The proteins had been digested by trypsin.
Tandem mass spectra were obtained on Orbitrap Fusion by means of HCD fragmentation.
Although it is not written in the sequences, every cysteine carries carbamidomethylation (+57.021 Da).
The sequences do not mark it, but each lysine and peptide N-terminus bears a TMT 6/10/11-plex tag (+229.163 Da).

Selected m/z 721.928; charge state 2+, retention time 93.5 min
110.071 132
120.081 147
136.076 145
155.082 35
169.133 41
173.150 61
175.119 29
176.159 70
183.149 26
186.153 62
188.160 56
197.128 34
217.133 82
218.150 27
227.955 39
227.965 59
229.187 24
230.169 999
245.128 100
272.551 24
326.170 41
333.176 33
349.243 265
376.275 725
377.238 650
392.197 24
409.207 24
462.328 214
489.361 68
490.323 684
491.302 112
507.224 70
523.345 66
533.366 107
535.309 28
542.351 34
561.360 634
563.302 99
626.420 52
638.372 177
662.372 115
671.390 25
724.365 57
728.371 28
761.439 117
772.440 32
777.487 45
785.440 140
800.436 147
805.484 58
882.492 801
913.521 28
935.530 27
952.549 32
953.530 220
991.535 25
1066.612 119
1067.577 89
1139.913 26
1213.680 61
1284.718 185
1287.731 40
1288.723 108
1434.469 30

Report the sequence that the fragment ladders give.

Since the precursor at m/z 721.928 has charge 2+, its neutral mass is 1441.841 Da.

The y ladder begins at 19.018 (water plus a proton) and is read from the C-terminus:
y1 376.275: +357.257 = K(+229.16)
y2 491.302: +115.027 = D
y3 638.372: +147.070 = F
y4 785.440: +147.068 = F
y5 882.492: +97.052 = P
y6 953.530: +71.038 = A
y7 1066.612: +113.082 = L/I
Last y ion to MH+: 376.24 = F with the terminal +229.16

b-ion ladder, read starting at the N-terminus, from a single proton (1.007):
b1 377.238: +376.231 = F with the terminal +229.16
b2 490.323: +113.085 = L/I
b3 561.360: +71.037 = A
b5 805.484: +244.124 = maybe F + P, or L/I + M; order not shown
b6 952.549: +147.065 = F
b7 1067.577: +115.028 = D
Spacing between the final b ion and MH+ minus water: 357.26 = K(+229.16)

For the matched peptide, FLAPFFDK, the calculated mass is 1441.838 Da. Caveat: nothing in these steps tells L from I.

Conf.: 99%
Matched peaks: 376.275 = y1 | 491.302 = y2 | 638.372 = y3 | 785.440 = y4 | 882.492 = y5 | 953.530 = y6 | 1066.612 = y7 | 377.238 = b1 | 490.323 = b2 | 561.360 = b3 | 805.484 = b5 | 952.549 = b6 | 1067.577 = b7 | 349.243 = a1 | 462.328 = a2 | 533.366 = a3 | 777.487 = a5 | 217.133 = int(PF-CO) | 245.128 = int(PF) | 392.197 = int(PFF) | 507.224 = int(PFFD) | 120.081 = immonium F | 230.169 = cleaved tag